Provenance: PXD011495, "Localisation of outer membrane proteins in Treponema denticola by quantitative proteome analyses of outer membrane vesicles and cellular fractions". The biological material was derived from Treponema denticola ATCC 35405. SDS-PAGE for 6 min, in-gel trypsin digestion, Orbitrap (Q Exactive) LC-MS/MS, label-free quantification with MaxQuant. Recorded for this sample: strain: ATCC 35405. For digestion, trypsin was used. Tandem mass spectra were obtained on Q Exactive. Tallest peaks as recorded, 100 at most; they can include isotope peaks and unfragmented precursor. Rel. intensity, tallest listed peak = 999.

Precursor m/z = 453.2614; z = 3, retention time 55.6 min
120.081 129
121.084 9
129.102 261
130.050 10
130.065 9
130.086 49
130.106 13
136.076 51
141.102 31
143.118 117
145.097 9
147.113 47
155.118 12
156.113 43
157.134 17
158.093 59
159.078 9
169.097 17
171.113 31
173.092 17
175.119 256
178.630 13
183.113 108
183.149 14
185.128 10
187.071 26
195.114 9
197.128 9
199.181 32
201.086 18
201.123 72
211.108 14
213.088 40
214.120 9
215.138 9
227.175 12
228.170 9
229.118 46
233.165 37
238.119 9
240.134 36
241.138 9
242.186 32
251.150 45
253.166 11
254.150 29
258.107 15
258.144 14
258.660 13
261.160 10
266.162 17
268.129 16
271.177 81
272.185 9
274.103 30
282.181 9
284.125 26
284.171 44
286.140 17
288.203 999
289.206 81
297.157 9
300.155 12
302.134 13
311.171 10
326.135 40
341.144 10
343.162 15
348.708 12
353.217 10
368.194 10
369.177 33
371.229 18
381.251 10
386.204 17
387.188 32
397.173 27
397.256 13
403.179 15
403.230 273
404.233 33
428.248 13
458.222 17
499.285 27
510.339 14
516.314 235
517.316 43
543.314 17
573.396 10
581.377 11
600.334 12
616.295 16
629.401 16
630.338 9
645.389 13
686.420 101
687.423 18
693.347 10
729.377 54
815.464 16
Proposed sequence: LKETAEGIIDLR (99%)
Mods: none
Explained intensity: 65%
Protein: TIGR03545 family protein (TDE_1580, Q73MC9)
Species: Treponema denticola
Stretches of unproven order: L1-K2, T4-A5
Ions assigned:
ion	m/z
y2	288.203
y3	403.230
y1	175.119
y4	516.314
GI-CO internal	143.118
y6	686.420
y2 iso1	289.206
y2-NH3	271.177
ID-CO internal	201.123
y1-NH3	158.093
b7	729.377
ID internal	229.118
y4 iso1	517.316
KE-H2O internal	240.134
y3 iso1	404.233
II-CO internal	199.181
b2	242.186
GI internal	171.113
y4-NH3	499.285
ETA-H2O internal	284.125
EG internal	187.071
y6 iso1	687.423
b3	371.229
AE internal	201.086
b5	543.314
TA internal	173.092
y3-NH3	386.204
y5	629.401
y7	815.464
AEG internal	258.107
KE internal	258.144
y4++	258.660
ETA internal	302.134
II internal	227.175
EGI internal	300.155
b3-H2O	353.217
EG-CO internal	159.078
KE-H2O internal iso1	241.138
TA-CO internal	145.097